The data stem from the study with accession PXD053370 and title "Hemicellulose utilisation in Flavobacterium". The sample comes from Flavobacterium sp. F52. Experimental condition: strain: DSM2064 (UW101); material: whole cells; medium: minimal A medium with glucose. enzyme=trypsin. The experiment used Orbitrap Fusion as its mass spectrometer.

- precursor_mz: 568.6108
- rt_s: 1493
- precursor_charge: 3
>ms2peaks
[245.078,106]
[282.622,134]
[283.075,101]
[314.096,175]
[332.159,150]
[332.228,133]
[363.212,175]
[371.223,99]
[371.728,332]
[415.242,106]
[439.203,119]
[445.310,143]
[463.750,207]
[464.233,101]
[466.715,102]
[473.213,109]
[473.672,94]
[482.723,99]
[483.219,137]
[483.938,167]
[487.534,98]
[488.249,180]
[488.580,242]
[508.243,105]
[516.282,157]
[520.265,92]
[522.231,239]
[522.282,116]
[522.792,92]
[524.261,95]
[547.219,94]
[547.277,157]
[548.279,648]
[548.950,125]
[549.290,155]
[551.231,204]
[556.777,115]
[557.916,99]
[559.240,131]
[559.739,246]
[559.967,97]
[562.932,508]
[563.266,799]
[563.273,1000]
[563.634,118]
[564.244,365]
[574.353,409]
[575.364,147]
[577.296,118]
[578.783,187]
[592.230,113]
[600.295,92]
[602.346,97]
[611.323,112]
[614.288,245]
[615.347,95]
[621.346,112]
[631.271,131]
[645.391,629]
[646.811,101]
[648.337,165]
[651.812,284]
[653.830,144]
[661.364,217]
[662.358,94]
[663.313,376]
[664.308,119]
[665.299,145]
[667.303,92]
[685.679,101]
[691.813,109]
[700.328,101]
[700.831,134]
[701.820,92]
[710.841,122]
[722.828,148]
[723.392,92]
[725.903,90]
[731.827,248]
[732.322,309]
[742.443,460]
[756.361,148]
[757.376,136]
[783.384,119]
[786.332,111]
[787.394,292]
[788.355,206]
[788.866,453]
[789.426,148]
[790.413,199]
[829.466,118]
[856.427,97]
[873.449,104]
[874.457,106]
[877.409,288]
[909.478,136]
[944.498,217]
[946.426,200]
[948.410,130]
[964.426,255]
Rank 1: KIEMM(+15.99)EHQLPFER 0.55; or KIEM(+15.99)MEHQLPFER 0.45
The site of the modification is ambiguous.
Fragment assignments under the best match: 563.266 is precursor-NH3+++ isotope, 548.279 is y4+, 562.932 is precursor-NH3+++, 732.322 is y11++ isotope, 731.827 is y11++, 522.231 is b8++, 661.364 is y5+, 463.750 is y7++, 788.355 is y12++, 578.783 is b9++, 547.277 is precursor-CH4SO+++, 722.828 is y11-H2O++, 756.361 is b12-H2O++, 789.426 is y6+, 700.831 is b11++, 371.223 is b3+, 667.303 is y10++